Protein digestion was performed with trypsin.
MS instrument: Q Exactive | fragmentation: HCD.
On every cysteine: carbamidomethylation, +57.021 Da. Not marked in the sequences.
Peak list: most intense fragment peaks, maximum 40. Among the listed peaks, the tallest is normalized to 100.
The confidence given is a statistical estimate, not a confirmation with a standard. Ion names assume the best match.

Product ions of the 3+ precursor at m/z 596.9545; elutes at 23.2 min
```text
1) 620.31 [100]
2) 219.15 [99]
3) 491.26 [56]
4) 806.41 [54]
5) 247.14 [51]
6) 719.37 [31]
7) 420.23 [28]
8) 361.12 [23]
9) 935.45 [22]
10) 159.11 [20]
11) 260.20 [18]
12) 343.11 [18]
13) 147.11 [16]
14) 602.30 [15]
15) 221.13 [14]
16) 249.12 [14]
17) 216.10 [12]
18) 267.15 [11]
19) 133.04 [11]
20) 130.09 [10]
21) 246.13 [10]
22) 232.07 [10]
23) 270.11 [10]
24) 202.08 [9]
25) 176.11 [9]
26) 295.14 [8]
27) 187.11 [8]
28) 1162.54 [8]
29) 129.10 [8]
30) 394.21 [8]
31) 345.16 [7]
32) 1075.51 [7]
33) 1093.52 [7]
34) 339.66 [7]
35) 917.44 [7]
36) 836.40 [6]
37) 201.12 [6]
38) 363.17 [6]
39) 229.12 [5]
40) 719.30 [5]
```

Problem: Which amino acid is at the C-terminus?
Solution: K = lysine.

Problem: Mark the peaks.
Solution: y5 620.31 | a2 219.15 | y4 491.26 | y7 806.41 | b2 247.14 | y6 719.37 | y3 420.23 | int. EAC 361.12 | y8 935.45 | int. SV-CO 159.11 | y2 260.20 | int. EAC-H2O 343.11 | y1 147.11 | y5-H2O 602.30 | int. FT-CO 221.13 | int. FT 249.12 | int. TN 216.10 | int. FF-CO 267.15 | imm(C(cam)) 133.04 | y1-NH3 130.09 | int. AC 232.07 | int. NS 202.08 | int. FF 295.14 | int. SV 187.11 | y11-H2O 1162.54 | y1-H2O 129.10 | b3 394.21 | int. ACI 345.16 | y10-H2O 1075.51 | y10 1093.52 | y8-H2O 917.44 | b8-H2O 836.40 | int. VE-CO 201.12 | int. FTN 363.17 | int. VE 229.12

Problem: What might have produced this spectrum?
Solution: VFFTNSGTESVEACIK, 0.99

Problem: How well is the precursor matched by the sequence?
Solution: A theoretical m/z of 596.9539 puts the error at +0.9 ppm.

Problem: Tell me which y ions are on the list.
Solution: y1, y2, y3, y4, y5, y6, y7, y8 and y10.